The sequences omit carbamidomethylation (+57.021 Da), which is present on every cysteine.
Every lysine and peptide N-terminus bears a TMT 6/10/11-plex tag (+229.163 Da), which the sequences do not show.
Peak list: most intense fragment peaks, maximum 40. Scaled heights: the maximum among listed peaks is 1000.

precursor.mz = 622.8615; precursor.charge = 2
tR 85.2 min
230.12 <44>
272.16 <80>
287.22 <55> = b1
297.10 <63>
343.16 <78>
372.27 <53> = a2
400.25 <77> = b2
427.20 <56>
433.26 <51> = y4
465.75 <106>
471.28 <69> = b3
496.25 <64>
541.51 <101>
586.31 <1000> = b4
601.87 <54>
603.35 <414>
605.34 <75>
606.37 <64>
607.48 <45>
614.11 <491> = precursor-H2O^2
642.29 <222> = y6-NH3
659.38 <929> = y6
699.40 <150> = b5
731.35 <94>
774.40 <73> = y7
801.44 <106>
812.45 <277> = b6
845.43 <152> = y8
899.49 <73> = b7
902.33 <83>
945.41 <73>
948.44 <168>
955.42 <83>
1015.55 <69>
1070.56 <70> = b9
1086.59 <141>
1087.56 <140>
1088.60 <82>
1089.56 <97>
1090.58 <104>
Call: GIADLLSNGR [0.99]
Modified residues: only the fixed ones | Molecular formula: C50[13C]4H94N15[15N]O17 | Error: -0.2 ppm | Bond coverage: 8 of 9 | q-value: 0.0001 | Order taken from the database: N8-G9

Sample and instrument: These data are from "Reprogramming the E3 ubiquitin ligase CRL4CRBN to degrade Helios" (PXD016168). The sample is from Homo sapiens. Sample details: run type: fraction series; strain: Jurkat; material: cells; health: T-cell acute lymphoblastic leukemia cell line; time: 4 hours; tmt channels: vehicle (DMSO) x3, ALV1 1 µM, ALV2 1 µM; fraction: 6. The sample was digested using trypsin. Instrument used: Orbitrap Fusion Lumos. Fragmentation used: CID. Low-resolution MS/MS; allow 0.5 m/z on fragment masses.